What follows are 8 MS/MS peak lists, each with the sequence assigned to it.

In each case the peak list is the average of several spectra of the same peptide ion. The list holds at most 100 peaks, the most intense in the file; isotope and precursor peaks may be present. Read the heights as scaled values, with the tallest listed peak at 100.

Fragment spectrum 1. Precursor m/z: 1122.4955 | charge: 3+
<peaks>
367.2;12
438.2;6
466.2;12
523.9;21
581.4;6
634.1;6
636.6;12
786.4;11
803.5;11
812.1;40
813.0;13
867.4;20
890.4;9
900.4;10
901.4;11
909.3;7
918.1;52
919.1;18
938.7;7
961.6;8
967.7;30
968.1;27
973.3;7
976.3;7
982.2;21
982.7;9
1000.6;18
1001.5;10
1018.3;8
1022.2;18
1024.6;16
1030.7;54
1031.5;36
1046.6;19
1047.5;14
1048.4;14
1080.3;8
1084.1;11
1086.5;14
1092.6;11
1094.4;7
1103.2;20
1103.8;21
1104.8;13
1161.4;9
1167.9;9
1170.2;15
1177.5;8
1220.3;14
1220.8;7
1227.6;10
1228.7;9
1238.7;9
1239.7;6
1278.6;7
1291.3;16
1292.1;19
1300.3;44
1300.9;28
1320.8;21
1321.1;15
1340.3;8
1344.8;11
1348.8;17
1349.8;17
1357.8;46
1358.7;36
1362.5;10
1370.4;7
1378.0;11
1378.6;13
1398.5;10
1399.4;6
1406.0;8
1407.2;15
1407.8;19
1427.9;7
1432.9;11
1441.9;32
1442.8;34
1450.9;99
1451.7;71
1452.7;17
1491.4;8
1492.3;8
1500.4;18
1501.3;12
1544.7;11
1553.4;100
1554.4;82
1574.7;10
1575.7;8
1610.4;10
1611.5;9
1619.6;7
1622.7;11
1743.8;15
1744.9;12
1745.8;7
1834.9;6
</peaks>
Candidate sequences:
- E[Glu->pyro-Glu]LAAVSVDC[Carbamidomethyl]SEYPKPDC[Carbamidomethyl]TAEDRPLC[Carbamidomethyl]GSDNK (0.99)
Modifications: cyclisation to pyroglutamate on E1, carbamidomethylation on C9, carbamidomethylation on C17 and carbamidomethylation on C25; Elemental formula: C138H217N39O53S3; Monoisotopic mass: 3364.4646 Da; Bonds covered: 15 of 29; Residues whose order the peaks leave open: E1-A4, S10-Y12, P15-D16, C17-E20, P23-D28
Ion assignments: b4 367.2, a5 438.2, b5 466.2, y9++ 523.9, y10++ 581.4, y14++ 812.1, y8 890.4, y16++ 918.1, y24+++ 938.7, y25+++ 967.7, y17++ 982.2, y26+++ 1000.6, y18++ 1030.7, y9 1046.6, y9 isotope 1047.5, b20++ or y19-H2O++ 1103.2, y10 1161.4, y21++ 1220.3, b22++ 1238.7, y22++ 1300.3, y23++ 1357.8, y24++ 1407.2, y25++ 1450.9, y26++ 1500.4, b28++ 1553.4, b29++ 1610.4, y14 1622.7, b16 1743.8, b16 isotope 1744.9, y16 1834.9

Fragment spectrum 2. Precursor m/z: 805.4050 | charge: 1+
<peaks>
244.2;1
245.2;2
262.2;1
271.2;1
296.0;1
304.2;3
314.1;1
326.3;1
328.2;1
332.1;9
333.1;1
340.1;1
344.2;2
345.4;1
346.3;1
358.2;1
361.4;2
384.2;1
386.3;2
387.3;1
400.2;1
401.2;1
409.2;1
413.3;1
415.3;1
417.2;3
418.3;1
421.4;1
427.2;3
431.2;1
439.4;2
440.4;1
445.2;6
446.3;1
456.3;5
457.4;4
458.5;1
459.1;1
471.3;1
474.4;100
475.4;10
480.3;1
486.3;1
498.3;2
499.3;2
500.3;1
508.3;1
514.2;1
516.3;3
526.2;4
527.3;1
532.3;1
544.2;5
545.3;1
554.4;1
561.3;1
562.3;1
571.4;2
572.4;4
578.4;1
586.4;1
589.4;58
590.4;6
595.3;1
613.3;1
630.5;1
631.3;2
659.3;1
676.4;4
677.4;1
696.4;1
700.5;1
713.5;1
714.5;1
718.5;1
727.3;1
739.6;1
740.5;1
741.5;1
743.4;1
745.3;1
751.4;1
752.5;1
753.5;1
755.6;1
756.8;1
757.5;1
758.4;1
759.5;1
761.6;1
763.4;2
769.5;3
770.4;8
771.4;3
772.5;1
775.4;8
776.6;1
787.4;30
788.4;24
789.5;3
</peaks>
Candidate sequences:
- SEDLVSR (0.99)
Modifications: none; Elemental formula: C32H56N10O14; Monoisotopic mass: 804.3977 Da; Bonds covered: 2 of 6; Residues whose order the peaks leave open: S1-E2, L4-R7
Ion assignments: a3 304.2, b3 332.1, b4-H2O 427.2, y4 474.4, y4 isotope 475.4, y5 589.4, y5 isotope 590.4, precursor-H2O 787.4

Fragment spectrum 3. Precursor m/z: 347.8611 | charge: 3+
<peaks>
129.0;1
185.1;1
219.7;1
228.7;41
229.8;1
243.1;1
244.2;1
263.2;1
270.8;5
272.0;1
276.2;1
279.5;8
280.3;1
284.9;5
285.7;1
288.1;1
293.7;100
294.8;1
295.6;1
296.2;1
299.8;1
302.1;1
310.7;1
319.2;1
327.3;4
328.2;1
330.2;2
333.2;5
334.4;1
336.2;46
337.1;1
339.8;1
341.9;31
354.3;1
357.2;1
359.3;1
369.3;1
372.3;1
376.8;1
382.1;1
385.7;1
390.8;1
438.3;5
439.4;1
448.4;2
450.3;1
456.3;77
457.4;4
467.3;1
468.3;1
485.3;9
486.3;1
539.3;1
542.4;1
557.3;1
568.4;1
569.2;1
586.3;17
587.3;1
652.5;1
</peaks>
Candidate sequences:
- KDQLTPSPR (0.99)
Modifications: none; Elemental formula: C44H76N14O15; Monoisotopic mass: 1040.5615 Da; Bonds covered: 2 of 8; Residues whose order the peaks leave open: K1-L4, P6-R9
Ion assignments: y4++ 228.7, y5++ 279.5, b5-H2O++ 284.9, b5++ 293.7, b6-H2O++ 333.2, precursor-H2O+++ 341.9, y4-H2O 438.3, y4-H2O isotope 439.4, y4 456.3, b4 485.3, b4 isotope 486.3, b5 586.3, b5 isotope 587.3

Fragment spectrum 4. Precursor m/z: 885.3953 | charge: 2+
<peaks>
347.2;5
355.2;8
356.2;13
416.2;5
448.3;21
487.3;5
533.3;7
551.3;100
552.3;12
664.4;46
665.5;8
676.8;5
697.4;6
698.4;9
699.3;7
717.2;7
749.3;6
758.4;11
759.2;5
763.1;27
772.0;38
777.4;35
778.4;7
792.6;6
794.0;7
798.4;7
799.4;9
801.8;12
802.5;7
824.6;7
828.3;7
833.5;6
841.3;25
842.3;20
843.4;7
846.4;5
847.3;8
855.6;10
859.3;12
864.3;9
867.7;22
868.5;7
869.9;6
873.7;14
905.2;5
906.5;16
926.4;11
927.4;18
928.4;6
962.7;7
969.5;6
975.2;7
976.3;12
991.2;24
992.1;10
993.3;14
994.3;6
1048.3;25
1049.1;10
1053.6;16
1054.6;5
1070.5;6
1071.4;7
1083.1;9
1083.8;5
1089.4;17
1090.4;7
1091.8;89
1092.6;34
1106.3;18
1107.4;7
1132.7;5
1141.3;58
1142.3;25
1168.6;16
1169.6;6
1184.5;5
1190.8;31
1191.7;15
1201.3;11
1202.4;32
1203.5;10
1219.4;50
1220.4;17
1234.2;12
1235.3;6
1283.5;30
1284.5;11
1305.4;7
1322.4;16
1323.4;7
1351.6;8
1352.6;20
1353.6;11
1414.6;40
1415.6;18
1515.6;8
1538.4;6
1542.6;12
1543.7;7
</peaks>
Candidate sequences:
- NLQMDDFELLCTDGR (0.99)
Modifications: none; Elemental formula: C73H116N20O27S2; Monoisotopic mass: 1768.7760 Da; Bonds covered: 11 of 14; Residues whose order the peaks leave open: N1-L2, D13-R15
Ion assignments: y3 347.2, b3 356.2, y4 448.3, b4 487.3, y5-H2O 533.3, y5 551.3, y5 isotope 552.3, y6 664.4, y6 isotope 665.5, b6 717.2, y13++ 772.0, y7 777.4, y7 isotope 778.4, b7-H2O 846.4, b7-NH3 847.3, b7 864.3, y8 906.5, b8-NH3 976.3, b8 993.3, b8 isotope 994.3, y9 1053.6, y9 isotope 1054.6, b9-NH3 1089.4, b9-NH3 isotope 1090.4, b9 1106.3, b9 isotope 1107.4, y10 1168.6, y10 isotope 1169.6, b10 1219.4, b10 isotope 1220.4, y11 1283.5, y11 isotope 1284.5, b11 1322.4, b11 isotope 1323.4, y12 1414.6, y12 isotope 1415.6, y13 1542.6, y13 isotope 1543.7

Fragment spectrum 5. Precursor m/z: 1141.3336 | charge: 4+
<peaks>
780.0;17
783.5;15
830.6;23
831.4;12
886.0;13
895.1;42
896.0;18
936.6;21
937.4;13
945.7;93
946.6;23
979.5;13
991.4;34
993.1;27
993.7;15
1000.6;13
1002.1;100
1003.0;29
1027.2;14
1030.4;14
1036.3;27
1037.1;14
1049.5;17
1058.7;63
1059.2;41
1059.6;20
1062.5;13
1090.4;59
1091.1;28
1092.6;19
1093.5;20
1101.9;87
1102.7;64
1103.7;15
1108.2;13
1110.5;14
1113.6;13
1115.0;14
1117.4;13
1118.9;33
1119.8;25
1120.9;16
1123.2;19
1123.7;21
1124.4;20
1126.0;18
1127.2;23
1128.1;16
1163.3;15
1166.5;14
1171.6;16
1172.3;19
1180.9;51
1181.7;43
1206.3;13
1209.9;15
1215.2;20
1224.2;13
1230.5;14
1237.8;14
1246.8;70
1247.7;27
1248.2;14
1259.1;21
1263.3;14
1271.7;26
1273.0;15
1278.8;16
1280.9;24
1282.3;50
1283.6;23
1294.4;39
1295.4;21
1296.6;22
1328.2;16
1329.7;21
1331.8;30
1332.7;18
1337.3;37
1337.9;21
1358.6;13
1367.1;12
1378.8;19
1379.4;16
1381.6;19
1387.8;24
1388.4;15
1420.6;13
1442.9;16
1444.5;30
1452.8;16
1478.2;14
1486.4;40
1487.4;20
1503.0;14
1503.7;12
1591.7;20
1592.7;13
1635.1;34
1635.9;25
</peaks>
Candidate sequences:
- MTAC[Carbamidomethyl]IVLFETKPSLPIVVAMASSLLTETSLQVTSFMYSHMK (0.99)
Modifications: carbamidomethylation on C4; Elemental formula: C204H333N47O60S5; Monoisotopic mass: 4561.3054 Da; Bonds covered: 16 of 40; Residues whose order the peaks leave open: M1-F8, E9-T10, P12-L14, P15-V17, A21-S23, E27-T28, S29-L30, V32-T33, S34-K41
Ion assignments: y15++ 895.1, b8 936.6, b8 isotope 937.4, y16++ 945.7, y27+++ 991.4, y17++ 1002.1, y8 1030.4, b19++ 1036.3, y18++ 1058.7, y30+++ 1090.4, b20++ 1101.9, b10 1166.5, b22++ or y21++ 1180.9, b23++ 1224.2, y10 1230.5, y22++ 1246.8, b24++ 1280.9, y23++ 1282.3, y24++ 1331.8, b25++ 1337.3, y11 1358.6, b26++ 1387.8, y27++ 1486.4, b28++ 1503.0, b14 1591.7, b14 isotope 1592.7, y30++ 1635.1

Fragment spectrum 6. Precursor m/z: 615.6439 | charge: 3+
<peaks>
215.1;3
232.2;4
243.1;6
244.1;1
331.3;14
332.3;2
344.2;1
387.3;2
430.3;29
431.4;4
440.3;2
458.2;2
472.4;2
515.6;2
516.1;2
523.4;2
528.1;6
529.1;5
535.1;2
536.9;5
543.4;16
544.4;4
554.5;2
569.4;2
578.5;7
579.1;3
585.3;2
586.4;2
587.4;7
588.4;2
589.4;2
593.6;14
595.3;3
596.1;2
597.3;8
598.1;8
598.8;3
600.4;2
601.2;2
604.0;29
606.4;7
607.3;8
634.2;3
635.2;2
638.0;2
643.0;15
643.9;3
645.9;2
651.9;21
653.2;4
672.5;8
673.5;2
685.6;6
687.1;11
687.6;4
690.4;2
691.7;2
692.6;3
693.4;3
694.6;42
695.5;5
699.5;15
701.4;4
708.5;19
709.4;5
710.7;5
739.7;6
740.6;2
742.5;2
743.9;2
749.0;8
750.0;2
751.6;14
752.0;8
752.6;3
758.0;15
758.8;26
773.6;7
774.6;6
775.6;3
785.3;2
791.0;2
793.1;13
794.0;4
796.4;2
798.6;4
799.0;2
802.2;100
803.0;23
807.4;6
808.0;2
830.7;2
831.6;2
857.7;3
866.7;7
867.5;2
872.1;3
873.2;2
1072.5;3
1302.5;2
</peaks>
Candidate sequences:
- IETNPCREETEIVVGR (0.99)
Modifications: none; Elemental formula: C76H129N23O28S; Monoisotopic mass: 1843.9098 Da; Bonds covered: 11 of 15; Residues whose order the peaks leave open: P5-E8, G15-R16
Ion assignments: y2 232.2, b2 243.1, y3 331.3, y4 430.3, y4 isotope 431.4, b4-H2O 440.3, b4 458.2, b8++ 472.4, b9++ 536.9, y5 543.4, y5 isotope 544.4, b10++ 587.4, b11-H2O++ 643.0, b11++ 651.9, y6 672.5, y6 isotope 673.5, y12++ 694.6, b12-H2O++ 699.5, b12++ 708.5, y13++ 751.6, b13++ 758.0, y7 773.6, y14-H2O++ 793.1, y14++ 802.2, b14++ 807.4, y15++ 866.7, b9 1072.5, b11 1302.5

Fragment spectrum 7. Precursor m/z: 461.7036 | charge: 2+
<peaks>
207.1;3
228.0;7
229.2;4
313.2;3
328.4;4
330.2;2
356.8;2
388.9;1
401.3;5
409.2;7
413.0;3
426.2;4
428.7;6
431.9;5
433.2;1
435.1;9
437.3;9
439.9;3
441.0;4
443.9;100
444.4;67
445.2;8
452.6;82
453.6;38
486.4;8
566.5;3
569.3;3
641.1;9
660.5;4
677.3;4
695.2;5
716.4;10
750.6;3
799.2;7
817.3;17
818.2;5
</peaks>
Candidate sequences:
- NLEETETS (0.99)
Modifications: none; Elemental formula: C36H59N9O19; Monoisotopic mass: 921.3927 Da; Bonds covered: 4 of 7; Residues whose order the peaks leave open: N1-L2, T5-E6
Ion assignments: y2 207.1, b2 228.0, y4 437.3, precursor-H2O++ 452.6, b4 486.4, b5-H2O 569.3, y6-H2O 677.3, y6 695.2, b6 716.4, b7 817.3, b7 isotope 818.2

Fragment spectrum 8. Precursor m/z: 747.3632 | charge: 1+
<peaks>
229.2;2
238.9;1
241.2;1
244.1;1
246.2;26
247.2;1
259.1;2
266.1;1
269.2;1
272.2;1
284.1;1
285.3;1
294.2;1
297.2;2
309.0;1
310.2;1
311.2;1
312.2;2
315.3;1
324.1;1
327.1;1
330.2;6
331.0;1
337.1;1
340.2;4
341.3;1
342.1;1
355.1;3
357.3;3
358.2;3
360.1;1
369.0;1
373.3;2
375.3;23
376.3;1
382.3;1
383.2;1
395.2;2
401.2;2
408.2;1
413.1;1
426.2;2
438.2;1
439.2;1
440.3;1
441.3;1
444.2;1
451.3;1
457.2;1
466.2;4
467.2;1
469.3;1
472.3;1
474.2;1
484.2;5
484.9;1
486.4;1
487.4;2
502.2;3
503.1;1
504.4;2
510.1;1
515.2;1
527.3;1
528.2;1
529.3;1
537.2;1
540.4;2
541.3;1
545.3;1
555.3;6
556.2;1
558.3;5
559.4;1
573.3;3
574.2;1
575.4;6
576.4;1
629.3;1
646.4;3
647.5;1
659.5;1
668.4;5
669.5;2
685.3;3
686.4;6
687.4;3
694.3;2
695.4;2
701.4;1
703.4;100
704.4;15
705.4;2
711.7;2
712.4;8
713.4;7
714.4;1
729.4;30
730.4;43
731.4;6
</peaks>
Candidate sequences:
- TAAEEAR (0.99)
Modifications: none; Elemental formula: C29H50N10O13; Monoisotopic mass: 746.3559 Da; Bonds covered: 2 of 6; Residues whose order the peaks leave open: T1-E4, A6-R7
Ion assignments: y2 246.2, y3 375.3, y3 isotope 376.3, b6-H2O 555.3, b6-H2O isotope 556.2, precursor-H2O 729.4, precursor-NH3 730.4

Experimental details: The sample was prepared from Gallus gallus. MS2 fragmentation method: CID. MS2 resolution: low (0.5 m/z tolerance).